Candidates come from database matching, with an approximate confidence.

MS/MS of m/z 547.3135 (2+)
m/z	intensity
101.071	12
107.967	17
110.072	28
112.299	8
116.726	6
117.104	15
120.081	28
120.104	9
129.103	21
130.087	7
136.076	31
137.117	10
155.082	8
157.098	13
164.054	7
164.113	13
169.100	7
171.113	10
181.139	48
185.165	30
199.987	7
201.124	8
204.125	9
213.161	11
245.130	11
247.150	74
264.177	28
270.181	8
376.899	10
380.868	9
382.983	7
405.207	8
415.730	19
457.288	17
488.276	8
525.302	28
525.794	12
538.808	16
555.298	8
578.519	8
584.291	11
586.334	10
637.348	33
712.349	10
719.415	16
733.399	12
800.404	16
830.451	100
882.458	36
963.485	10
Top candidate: TR[Label:13C(6)]PFEYLR[Label:13C(6)] [high]
Modifications: a heavy SILAC label on R2 and a heavy SILAC label on R8; Monoisotopic mass: 1092.6119 Da; Bonds covered: 6 of 7; Order not fixed by the main ion series: T1-R2
Ion assignments: y6 830.451 | b2-NH3 247.150 | y1 181.139 | imm. Y 136.076 | b2 264.177 | imm. F 120.081 | y6++ 415.730 | y3 457.288 | b6 800.404 | y1-NH3 164.113 | y5 733.399 | internal PF 245.130 | y4 586.334 | y7-NH3++ 488.276

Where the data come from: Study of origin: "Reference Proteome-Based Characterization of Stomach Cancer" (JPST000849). Taxon: Homo sapiens. Sample conditions: strain: SNU-1; material: cells; health: stomach cancer; fraction: fraction 7. Enzymatic digestion was performed using trypsin. MS instrument: Q Exactive | fragmentation: HCD.